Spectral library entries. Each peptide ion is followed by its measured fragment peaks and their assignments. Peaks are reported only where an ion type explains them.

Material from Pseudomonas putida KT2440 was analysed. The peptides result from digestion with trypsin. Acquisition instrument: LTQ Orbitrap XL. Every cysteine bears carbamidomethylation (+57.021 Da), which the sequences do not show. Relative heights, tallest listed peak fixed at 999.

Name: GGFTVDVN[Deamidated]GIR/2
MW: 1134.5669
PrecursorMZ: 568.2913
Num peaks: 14
86.10 128 imm. L/I
120.08 999 imm. F
173.13 271 TV-CO internal
175.12 262 y1
201.12 128 TV internal
262.12 76 b3
345.16 132 b4-H2O
345.22 347 y3
363.16 82 b4
460.25 77 y4
559.32 180 y5
674.35 534 y6
773.42 209 y7
874.46 127 y8
Certainty: very strong, 99%

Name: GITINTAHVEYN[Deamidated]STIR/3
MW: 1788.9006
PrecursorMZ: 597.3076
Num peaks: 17
143.12 999 a2
171.11 248 b2
175.12 31 y1
187.14 424 IT-CO internal
215.14 107 IT internal
272.16 34 b3
476.28 356 y4
560.28 127 y9²⁺
591.31 130 y5
694.83 33 y12-NH3²⁺
703.33 321 y12²⁺
754.37 191 y6
759.88 109 y13²⁺
810.41 296 y14²⁺
883.41 282 y7
982.48 236 y8
1119.54 127 y9
Certainty: very strong, 99%